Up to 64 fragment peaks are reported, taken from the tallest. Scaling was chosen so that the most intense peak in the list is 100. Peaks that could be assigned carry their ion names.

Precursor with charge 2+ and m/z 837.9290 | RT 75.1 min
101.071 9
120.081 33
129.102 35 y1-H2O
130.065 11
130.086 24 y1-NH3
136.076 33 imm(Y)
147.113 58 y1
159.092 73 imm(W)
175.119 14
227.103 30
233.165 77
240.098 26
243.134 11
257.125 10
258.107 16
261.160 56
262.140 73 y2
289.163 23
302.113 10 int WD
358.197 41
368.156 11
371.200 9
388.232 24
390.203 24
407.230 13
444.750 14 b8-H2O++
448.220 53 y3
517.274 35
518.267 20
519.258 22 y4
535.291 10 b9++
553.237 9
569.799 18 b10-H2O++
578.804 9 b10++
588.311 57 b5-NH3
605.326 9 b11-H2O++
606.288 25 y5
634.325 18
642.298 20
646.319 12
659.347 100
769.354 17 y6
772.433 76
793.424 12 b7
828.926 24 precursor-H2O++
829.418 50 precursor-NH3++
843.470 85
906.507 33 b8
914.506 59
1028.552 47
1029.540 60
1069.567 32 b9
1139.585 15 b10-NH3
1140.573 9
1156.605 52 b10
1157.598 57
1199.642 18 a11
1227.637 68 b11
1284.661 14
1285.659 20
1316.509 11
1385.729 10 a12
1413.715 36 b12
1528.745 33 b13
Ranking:
1) RLYATTSLYSAWDK, probability 98%
Modified residues: none
Calculated monoisotopic mass: 1673.8413 Da
Share of listed intensity explained: 46%
Backbone bonds with an ion: 7 of 13
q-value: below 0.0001
From protein: Methanethiol oxidase (Selenbp1, P17563)
Location: 398-411
Taxon: Mus musculus
Precursor neutral mass: 1673.843 Da
Probably mixed in: FLEQQNAALAAEVNR (2+, m/z 837.44): 175.119 (y1), 261.160 (b2), 289.163 (y2), 388.232 (y3), 390.203 (b3), 517.274 (y4), 646.319 (b5), 659.347 (y6), 772.433 (y7), 843.470 (y8), 914.506 (y9), 1028.552 (y10), 1157.598 (b11), 1284.661 (y12)

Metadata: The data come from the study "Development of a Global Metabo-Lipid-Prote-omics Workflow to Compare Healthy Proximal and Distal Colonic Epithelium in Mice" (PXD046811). The biological source of the sample is Mus musculus. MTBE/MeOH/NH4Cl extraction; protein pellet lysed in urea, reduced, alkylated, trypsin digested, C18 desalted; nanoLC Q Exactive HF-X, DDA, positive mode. Recorded for this sample: genotype: wild type; health: healthy. The digest was prepared with trypsin. How were the spectra acquired? On Q Exactive HF-X, using HCD.